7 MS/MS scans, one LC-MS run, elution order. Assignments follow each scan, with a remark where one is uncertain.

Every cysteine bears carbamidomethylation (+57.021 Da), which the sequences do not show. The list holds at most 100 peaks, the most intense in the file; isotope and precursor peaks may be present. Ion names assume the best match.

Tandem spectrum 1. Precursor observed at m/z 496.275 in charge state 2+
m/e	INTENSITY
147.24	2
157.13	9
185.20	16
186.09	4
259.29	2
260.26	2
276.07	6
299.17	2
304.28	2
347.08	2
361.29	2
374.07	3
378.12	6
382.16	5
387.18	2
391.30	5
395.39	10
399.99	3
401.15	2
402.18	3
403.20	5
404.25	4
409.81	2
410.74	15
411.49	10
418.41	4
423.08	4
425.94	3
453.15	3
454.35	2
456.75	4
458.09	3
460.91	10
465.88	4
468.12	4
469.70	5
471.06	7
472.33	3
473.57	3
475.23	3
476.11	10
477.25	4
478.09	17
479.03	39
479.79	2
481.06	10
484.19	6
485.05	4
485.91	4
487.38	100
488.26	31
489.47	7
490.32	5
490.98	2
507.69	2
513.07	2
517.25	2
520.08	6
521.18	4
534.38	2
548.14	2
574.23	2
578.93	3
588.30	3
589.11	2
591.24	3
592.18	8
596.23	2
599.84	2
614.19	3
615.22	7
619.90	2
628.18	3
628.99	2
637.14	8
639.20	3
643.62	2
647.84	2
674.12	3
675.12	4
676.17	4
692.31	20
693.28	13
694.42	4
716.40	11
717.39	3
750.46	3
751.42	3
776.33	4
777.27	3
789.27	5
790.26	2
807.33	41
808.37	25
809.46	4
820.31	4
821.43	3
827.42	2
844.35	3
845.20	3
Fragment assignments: 157.13 a2, 185.20 b2, 299.17 b4, 378.12 y4, 382.16 b5-H2O, 460.91 y10^2, 479.03 y5, 487.38 prec-H2O^2, 574.23 y6-H2O, 592.18 y6, 596.23 b7-H2O, 614.19 b7, 693.28 y7, 694.42 y7 M+1, 807.33 y9, 808.37 y9 M+1
Sequences that fit:
- ALGGTITGSSK (prob. 0.99)
Formula: C41H74N12O16; Theoretical neutral mass: 990.5346 Da; Intensity explained: 42%; Cleavages seen: 6 of 10; Residues whose order the peaks leave open: G8-K11

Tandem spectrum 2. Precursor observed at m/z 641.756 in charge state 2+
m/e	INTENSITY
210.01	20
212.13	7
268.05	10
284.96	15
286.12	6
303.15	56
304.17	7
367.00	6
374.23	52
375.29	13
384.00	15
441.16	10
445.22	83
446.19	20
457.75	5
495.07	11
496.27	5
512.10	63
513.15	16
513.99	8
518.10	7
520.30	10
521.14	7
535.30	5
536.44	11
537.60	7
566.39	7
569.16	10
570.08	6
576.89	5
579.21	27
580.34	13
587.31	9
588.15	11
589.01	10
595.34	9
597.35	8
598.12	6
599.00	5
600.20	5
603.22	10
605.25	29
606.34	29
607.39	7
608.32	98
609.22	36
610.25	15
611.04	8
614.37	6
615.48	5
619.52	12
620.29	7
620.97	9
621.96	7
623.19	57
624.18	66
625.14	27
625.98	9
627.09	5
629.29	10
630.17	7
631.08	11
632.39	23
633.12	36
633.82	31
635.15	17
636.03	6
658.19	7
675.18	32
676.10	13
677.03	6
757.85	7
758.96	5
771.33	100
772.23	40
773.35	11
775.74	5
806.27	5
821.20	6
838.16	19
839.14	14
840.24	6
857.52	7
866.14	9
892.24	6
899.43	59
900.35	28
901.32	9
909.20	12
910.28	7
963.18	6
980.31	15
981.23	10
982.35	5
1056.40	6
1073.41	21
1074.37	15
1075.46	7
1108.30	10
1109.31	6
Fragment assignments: none made
Sequences that fit: no peptide assigned

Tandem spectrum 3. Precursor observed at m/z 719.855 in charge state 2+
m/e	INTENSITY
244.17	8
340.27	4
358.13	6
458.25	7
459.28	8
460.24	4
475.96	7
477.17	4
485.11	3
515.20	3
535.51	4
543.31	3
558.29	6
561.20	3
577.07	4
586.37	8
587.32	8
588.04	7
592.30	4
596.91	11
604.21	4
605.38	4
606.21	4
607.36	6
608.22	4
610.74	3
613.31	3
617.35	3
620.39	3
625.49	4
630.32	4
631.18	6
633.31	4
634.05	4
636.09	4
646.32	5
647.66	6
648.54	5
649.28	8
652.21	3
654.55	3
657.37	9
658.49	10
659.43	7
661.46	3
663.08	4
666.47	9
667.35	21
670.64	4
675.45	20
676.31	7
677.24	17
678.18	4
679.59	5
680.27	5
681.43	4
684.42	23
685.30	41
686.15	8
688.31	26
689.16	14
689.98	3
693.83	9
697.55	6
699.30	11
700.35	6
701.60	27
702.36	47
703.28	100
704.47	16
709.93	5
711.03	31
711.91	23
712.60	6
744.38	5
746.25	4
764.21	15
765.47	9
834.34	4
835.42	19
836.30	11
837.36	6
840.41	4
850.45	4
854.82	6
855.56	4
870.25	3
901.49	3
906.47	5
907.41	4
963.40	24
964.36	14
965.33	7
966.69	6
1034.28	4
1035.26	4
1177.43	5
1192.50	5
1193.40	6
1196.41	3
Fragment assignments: 244.17 y2, 358.13 y3, 458.25 b5-H2O, 515.20 b6-H2O, 586.37 b7-H2O, 604.21 b7, 606.21 y5, 657.37 b8-H2O, 675.45 b8, 676.31 b8 M+1, 677.24 y6, 678.18 y6 M+1, 711.03 prec-H2O^2, 744.38 b9-H2O, 746.25 y7-H2O, 764.21 y7, 835.42 y8, 836.30 y8 M+1, 963.40 y10, 964.36 y10 M+1, 1177.43 b13-H2O
Sequences that fit:
- FIGSAGAASATM[Oxidation]NPK (prob. 0.99)
Formula: C61H99N17O21S; Theoretical neutral mass: 1437.6922 Da; Intensity explained: 24%; Cleavages seen: 7 of 14; Residues whose order the peaks leave open: F1-A5, G6-A7, T11-M12, P14-K15

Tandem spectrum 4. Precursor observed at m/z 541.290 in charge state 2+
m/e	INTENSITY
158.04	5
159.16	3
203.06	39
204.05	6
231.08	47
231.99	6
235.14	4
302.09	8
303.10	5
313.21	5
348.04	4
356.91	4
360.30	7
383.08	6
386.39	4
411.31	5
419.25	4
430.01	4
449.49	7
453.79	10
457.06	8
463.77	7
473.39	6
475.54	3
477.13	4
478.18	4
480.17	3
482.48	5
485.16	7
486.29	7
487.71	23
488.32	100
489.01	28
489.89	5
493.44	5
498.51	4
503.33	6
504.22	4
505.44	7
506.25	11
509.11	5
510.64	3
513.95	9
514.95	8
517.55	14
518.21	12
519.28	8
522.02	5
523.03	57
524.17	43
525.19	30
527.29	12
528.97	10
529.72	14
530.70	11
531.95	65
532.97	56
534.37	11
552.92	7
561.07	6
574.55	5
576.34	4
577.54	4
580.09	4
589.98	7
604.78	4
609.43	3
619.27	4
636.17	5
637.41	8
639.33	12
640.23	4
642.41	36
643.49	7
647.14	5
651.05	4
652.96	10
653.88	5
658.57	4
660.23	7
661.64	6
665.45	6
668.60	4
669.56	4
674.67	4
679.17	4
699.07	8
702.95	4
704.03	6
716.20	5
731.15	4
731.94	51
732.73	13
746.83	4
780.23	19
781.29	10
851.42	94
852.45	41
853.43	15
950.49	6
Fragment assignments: 203.06 a2, 231.08 b2, 302.09 b3, 360.30 y4, 473.39 y5, 531.95 prec-H2O^2, 780.23 y8, 781.29 y8 M+1, 851.42 y9, 852.45 y9 M+1, 950.49 y10
Sequences that fit:
- MVAGSYIGGVK (prob. 0.35)

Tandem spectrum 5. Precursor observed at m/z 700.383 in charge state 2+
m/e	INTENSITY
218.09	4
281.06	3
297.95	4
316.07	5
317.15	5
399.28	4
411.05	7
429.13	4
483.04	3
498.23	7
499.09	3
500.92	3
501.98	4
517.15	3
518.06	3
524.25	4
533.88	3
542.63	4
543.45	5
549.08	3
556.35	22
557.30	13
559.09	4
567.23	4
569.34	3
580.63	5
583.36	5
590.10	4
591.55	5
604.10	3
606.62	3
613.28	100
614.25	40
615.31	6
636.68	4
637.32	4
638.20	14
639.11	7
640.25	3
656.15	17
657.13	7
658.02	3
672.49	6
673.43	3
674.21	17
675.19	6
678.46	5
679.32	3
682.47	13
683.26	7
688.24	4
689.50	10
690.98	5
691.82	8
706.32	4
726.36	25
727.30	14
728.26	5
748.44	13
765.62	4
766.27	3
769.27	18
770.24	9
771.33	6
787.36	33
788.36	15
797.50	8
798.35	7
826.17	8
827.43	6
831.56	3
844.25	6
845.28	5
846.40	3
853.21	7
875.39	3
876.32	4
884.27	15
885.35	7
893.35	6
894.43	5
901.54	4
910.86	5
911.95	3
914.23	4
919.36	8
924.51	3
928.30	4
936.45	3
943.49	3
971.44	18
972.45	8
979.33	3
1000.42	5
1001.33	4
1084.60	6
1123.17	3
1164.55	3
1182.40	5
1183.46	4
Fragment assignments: 218.09 y2, 297.95 b2-H2O, 316.07 b2, 317.15 y3, 411.05 b3-H2O, 429.13 b3, 498.23 b4-H2O, 499.09 b4-H2O M+1, 556.35 y6, 613.28 y7, 614.25 y7 M+1, 656.15 b6-H2O, 657.13 b6-H2O M+1, 674.21 b6, 675.19 b6 M+1, 726.36 y8, 727.30 y8 M+1, 769.27 b7-H2O, 770.24 b7-H2O M+1, 787.36 b7, 788.36 b7 M+1, 797.50 y9, 844.25 b8, 971.44 y11, 972.45 y11 M+1, 1084.60 y12, 1164.55 b12-H2O
Sequences that fit:
- EWISSALGPAAVAK (prob. 0.99)
Formula: C64H102N16O19; Theoretical neutral mass: 1398.7507 Da; Intensity explained: 53%; Cleavages seen: 8 of 13; Residues whose order the peaks leave open: E1-W2, P9-A11, A13-K14

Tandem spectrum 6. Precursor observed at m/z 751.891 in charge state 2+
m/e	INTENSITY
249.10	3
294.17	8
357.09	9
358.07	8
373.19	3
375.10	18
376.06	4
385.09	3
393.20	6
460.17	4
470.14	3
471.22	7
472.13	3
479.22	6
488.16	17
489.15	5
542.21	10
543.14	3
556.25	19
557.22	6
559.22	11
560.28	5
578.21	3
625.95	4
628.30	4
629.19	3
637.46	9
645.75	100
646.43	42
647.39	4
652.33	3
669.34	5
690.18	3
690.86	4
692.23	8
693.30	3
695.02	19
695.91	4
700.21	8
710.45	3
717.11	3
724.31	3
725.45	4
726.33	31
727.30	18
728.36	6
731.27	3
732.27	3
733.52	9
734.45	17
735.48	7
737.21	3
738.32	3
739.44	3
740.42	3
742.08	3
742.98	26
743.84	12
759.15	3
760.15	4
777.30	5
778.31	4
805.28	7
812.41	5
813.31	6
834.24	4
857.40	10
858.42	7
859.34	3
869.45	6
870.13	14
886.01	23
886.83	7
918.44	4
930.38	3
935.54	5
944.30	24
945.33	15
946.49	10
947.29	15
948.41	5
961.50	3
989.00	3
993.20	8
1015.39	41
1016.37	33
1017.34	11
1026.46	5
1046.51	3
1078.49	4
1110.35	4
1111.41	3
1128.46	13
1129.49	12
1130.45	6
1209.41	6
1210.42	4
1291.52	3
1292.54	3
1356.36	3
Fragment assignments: 294.17 y2, 357.09 b3-H2O, 375.10 b3, 393.20 y3, 460.17 a4, 470.14 b4-H2O, 471.22 b4-NH3, 472.13 b4-NH3 M+1, 488.16 b4, 489.15 b4 M+1, 542.21 b5-NH3, 543.14 b5-NH3 M+1, 556.25 y4, 557.22 y4 M+1, 559.22 b5, 560.28 b5 M+1, 628.30 b6-H2O, 637.46 y11-H2O^2, 646.43 y11^2, 652.33 y5-NH3, 669.34 y5, 695.02 y12^2, 726.33 y6, 727.30 y6 M+1, 742.98 prec-H2O^2, 777.30 b7, 834.24 b8, 857.40 y7, 858.42 y7 M+1, 930.38 b9-NH3, 944.30 y8, 945.33 y8 M+1, 947.29 b9, 948.41 b9 M+1, 1015.39 y9, 1016.37 y9 M+1, 1128.46 y10, 1291.52 y11, 1292.54 y11 M+1
Sequences that fit:
- NPYIASMGIYVFK (prob. 0.99)
Formula: C72H107N15O18S; Theoretical neutral mass: 1501.7639 Da; Intensity explained: 52%; Cleavages seen: 11 of 12; Residues whose order the peaks leave open: F12-K13

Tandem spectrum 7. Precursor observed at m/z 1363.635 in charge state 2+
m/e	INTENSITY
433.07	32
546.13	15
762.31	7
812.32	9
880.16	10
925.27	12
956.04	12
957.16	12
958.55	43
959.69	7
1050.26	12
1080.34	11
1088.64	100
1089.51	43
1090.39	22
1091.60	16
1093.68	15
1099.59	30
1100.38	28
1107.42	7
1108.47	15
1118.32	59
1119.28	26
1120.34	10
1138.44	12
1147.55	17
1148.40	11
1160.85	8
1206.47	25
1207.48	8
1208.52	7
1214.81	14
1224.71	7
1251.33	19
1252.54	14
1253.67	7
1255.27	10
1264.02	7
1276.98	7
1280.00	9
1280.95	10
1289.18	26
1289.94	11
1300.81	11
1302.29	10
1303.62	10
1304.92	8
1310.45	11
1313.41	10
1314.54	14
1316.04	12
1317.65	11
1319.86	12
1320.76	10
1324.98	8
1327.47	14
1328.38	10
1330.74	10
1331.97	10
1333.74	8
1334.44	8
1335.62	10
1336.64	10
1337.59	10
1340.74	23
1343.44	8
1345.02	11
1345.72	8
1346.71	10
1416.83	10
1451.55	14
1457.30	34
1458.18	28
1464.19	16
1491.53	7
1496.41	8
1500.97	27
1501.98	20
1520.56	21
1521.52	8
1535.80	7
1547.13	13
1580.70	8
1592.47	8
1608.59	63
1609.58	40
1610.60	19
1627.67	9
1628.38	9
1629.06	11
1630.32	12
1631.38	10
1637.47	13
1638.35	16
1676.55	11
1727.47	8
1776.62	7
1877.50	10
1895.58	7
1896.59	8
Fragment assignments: 433.07 y4, 546.13 y5, 880.16 b8, 1050.26 b10, 1107.42 b11, 1118.32 y11, 1119.28 y11 M+1, 1147.55 b22^2, 1206.47 b12, 1207.48 b12 M+1, 1343.44 y13-NH3, 1520.56 y14, 1521.52 y14 M+1, 1580.70 a15, 1608.59 b15, 1609.58 b15 M+1, 1676.55 y16, 1776.62 b17
Sequences that fit:
- CVAHLIGEGLGVCELPAGDTMLPGEM (prob. 0.90)
Formula: C115H188N30O38S4; Theoretical neutral mass: 2725.2584 Da; Intensity explained: 24%; Cleavages seen: 8 of 25; Residues whose order the peaks leave open: C1-E8, G9-L10, C13-L15, P16-A17, G18-M21, P23-M26

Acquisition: Digestion: trypsin. How were the ions fragmented? By CID. Expect fragment mass errors of up to 0.5 m/z.